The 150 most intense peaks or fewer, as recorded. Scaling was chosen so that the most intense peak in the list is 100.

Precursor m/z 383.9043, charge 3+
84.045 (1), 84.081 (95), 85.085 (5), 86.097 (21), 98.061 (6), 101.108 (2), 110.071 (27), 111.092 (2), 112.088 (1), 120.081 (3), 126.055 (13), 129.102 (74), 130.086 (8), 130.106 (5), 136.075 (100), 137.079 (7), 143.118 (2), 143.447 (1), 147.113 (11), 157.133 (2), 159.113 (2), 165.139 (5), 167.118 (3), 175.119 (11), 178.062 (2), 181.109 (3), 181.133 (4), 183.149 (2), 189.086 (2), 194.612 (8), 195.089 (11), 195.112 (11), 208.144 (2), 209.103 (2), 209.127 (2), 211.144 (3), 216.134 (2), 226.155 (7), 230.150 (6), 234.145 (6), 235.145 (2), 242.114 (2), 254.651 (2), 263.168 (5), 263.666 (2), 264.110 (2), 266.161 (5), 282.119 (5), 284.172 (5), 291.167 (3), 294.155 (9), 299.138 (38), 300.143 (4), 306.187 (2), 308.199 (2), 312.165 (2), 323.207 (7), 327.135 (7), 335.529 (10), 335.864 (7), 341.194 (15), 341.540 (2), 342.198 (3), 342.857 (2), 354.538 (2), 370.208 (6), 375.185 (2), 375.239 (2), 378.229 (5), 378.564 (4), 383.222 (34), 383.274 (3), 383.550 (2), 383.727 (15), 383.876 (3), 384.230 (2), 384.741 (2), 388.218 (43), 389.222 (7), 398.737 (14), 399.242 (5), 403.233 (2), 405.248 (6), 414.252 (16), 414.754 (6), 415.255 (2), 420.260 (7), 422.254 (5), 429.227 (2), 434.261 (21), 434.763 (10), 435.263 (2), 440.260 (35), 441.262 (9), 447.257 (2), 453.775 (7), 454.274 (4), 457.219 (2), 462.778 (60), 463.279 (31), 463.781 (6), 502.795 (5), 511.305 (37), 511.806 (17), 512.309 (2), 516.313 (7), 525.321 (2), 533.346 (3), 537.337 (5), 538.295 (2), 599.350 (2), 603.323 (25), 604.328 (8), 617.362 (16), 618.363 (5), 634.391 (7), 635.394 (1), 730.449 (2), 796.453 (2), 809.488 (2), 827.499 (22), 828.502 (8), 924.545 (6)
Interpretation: KPPPITKPGSK
Probability correct: 0.99
Formula: C53H92N14O14
Cleavages seen: 10 of 10
Protein: PPM-type phosphatase domain-containing protein (A0A7M7G8C3)
Protein positions: 1813-1823
Residues the ladder does not order: none
Peak identities:
* 84.081 = imm(K-NH3)
* 85.085 = imm(K-NH3) M+1
* 86.097 = imm(L/I)
* 101.108 = a1
* 129.102 = y1-H2O
* 130.086 = y1-NH3
* 130.106 = y1-H2O M+1
* 147.113 = y1
* 194.612 = y4++
* 208.144 = b2-H2O
* 209.127 = b2-NH3
* 216.134 = y2-H2O
* 226.155 = b2
* 234.145 = y2
* 242.114 = internal PGS
* 291.167 = y3
* 308.199 = internal PPI
* 323.207 = b3
* 370.208 = y4-H2O
* 378.229 = precursor-NH3+++
* 378.564 = precursor-NH3+++ M+1
* 388.218 = y4
* 389.222 = y4 M+1
* 403.233 = b4-NH3
* 405.248 = y8-H2O++
* 414.252 = y8++
* 414.754 = y8++ M+1
* 415.255 = y8++ M+2
* 420.260 = b4
* 453.775 = y9-H2O++
* 454.274 = y9-H2O++ M+1
* 462.778 = y9++
* 463.279 = y9++ M+1
* 463.781 = y9++ M+2
* 502.795 = y10-NH3++
* 511.305 = y10++
* 511.806 = y10++ M+1
* 512.309 = y10++ M+2
* 516.313 = y5
* 533.346 = b5
* 537.337 = internal PPITK
* 599.350 = y6-H2O
* 617.362 = y6
* 618.363 = y6 M+1
* 634.391 = b6
* 635.394 = b6 M+1
* 730.449 = y7
* 809.488 = y8-H2O
* 827.499 = y8
* 828.502 = y8 M+1
* 924.545 = y9

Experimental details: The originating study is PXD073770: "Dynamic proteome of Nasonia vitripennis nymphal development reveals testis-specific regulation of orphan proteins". Species sampled: Nasonia vitripennis. The enzyme used for digestion was trypsin. Measured on Q Exactive HF.